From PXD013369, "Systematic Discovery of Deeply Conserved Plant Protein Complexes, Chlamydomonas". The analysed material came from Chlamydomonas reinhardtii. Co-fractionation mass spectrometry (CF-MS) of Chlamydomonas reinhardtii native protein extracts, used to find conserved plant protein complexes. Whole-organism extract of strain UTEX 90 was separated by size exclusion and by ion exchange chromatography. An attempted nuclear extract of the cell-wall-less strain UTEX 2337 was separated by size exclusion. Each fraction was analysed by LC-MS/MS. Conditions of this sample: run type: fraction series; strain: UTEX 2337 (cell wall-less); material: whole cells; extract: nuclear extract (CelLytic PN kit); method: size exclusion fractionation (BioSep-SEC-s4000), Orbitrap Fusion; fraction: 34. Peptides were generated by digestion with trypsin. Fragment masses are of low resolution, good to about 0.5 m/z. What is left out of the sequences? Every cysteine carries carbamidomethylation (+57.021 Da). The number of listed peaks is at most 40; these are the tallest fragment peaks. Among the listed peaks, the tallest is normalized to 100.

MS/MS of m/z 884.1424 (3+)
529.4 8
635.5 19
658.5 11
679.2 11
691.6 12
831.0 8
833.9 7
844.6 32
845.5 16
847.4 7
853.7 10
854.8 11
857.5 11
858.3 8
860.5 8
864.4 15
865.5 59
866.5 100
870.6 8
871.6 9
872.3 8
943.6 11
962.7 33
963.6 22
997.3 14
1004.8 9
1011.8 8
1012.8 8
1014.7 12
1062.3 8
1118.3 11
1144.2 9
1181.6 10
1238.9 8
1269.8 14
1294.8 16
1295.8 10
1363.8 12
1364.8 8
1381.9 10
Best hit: VPGLLALMAEEGLSPSAAVWELQLR - 90%
Modifications: none
Mass error: -5.5 ppm
Bonds covered: 11 of 24
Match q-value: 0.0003
Source protein: Pentacotripeptide-repeat region of PRORP domain-containing protein (CHLRE_09g412150v5, A0A2K3DFQ8)
Species: Chlamydomonas reinhardtii
Labelled peaks: {"529.4": "y4", "658.5": "y5 +E", "844.6": "y6 +W", "943.6": "y7 +V", "1014.7": "y8 +A", "1269.8": "y11 +PSA", "635.5": "y11(2+)", "679.2": "y12(2+) +S", "866.5": "b9", "1181.6": "b12 +EEG", "1294.8": "b13 +L", "1381.9": "b14 +S", "691.6": "b14(2+)", "854.8": "b18(2+)", "997.3": "b20(2+) +VW", "1118.3": "b22(2+) +EL", "1238.9": "b24(2+) +QL", "1363.8": "b14-18", "845.5": "y6 13C", "1295.8": "b13 13C", "1364.8": "b14-18 13C"}